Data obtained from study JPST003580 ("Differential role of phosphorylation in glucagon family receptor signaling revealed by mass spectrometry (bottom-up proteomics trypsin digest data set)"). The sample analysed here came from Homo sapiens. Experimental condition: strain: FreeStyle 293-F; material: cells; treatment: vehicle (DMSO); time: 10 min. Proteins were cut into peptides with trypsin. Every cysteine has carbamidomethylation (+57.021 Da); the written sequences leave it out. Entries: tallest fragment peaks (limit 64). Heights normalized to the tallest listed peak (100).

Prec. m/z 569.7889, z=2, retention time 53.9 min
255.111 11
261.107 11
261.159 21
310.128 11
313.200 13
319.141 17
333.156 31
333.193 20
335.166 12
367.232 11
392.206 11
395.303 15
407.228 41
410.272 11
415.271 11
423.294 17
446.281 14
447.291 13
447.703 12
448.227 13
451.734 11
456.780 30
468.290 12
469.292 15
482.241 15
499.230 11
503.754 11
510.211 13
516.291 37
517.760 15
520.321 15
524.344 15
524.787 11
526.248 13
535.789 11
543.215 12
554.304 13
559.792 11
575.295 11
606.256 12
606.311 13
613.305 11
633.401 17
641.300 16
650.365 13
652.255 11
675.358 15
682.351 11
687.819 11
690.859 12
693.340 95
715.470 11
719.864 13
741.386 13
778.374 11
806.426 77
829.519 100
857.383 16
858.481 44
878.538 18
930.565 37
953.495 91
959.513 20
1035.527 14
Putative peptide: NAFISCIWK (confident, 99%)
Mods: only the fixed ones | Theoretical neutral mass: 1137.5641 Da | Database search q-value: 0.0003 | From protein: Exocyst complex component 1 (EXOC1, Q9NV70) | Neutral mass: 1137.563 Da | Order not fixed by the main ion series: N1-A2, W8-K9
Matched peaks: 693.340: y5, 953.495: y7, 806.426: y6, 333.156: b3, 333.193: y2, 446.281: y3, 606.311: y4